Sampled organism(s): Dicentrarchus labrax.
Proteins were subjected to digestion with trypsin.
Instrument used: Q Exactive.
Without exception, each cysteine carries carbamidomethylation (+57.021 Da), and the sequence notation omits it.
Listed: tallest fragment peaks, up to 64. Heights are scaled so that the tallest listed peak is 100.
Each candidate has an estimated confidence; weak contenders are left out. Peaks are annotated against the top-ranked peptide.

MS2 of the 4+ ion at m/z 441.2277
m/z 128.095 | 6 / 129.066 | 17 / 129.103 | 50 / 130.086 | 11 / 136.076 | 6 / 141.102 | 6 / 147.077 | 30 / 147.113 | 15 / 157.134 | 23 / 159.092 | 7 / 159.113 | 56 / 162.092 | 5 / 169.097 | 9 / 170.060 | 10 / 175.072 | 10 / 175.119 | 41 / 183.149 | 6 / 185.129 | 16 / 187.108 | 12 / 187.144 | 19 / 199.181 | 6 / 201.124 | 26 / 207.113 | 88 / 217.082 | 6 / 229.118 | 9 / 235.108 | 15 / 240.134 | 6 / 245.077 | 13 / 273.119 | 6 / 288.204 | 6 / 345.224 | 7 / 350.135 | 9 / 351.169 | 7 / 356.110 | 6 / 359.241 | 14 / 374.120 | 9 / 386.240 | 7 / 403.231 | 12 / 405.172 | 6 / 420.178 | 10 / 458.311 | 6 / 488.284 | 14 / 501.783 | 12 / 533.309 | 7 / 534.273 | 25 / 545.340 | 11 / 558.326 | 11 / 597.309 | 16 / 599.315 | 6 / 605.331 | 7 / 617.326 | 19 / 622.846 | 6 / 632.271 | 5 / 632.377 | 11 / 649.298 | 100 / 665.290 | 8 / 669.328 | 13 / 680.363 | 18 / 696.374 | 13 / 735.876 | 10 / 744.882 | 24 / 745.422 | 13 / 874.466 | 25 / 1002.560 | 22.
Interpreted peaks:
y1 +R	175.119
y2 +I	288.204
y3 +A	359.241
y4 +E	488.284
y5 +E	617.326
y6 +K	745.422
y7 +E	874.466
y8 +K	1002.560
y8++	501.783
y9++ +I	558.326
y10++ +E	622.846
y11++ +D	680.363
y12++ +E	744.882
b2 +SS	175.072
y5-H2O	599.315
y12-H2O++	735.876
a2	147.077
internal-EDE-H2O	356.110
internal-EDE	374.120
internal-KEK	386.240
Matches:
- SSVEDEIKEKEEAIR - 99%
PTMs: none
Bond coverage: 13 of 14
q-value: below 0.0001
Stretches of unproven order: none